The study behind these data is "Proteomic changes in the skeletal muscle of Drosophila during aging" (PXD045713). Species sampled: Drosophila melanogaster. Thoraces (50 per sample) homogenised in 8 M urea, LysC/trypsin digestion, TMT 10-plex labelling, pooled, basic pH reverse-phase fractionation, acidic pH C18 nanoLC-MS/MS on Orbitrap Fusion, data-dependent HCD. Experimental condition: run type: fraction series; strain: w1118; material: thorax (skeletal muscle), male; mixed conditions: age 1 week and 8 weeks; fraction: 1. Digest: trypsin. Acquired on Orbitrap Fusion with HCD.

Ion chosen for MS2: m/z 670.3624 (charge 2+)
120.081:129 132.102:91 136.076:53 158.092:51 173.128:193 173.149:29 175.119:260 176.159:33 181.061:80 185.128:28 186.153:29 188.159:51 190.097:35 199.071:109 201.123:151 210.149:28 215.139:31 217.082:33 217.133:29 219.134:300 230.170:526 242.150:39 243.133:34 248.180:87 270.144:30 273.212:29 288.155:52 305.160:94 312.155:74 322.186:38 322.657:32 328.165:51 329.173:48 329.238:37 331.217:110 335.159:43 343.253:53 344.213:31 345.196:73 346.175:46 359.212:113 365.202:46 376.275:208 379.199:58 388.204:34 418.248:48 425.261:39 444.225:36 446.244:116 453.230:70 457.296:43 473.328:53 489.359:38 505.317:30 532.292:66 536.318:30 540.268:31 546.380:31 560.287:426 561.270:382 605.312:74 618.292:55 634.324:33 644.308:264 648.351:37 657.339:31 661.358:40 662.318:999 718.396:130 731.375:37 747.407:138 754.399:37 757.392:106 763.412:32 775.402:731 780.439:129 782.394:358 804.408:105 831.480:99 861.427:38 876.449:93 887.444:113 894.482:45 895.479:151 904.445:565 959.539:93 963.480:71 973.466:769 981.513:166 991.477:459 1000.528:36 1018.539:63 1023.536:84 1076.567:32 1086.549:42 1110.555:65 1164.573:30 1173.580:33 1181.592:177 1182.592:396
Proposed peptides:
1. [+229.1629]-ESNPFTLFR (prob. 99%)
Monoisotopic mass: 1338.7135 Da | Precursor error: -2.4 ppm | Intensity explained: 23% | Bond coverage: 7 of 8 | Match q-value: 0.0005 | Observed mass: 1338.710 Da
Identified fragments: 120.081 imm. F, 158.092 y1-NH3, 175.119 y1, 230.170 cleaved tag, 305.160 y2-NH3, 322.186 y2, 331.217 a1, 359.212 b1, 418.248 a2, 446.244 b2, 532.292 a3, 536.318 y4, 560.287 b3, 657.339 b4, 661.358 parent-H2O^2+, 763.412 y6-NH3, 780.439 y6, 804.408 b5, 887.444 b6-H2O, 894.482 y7, 981.513 y8, 1000.528 b7-H2O, 1018.539 b7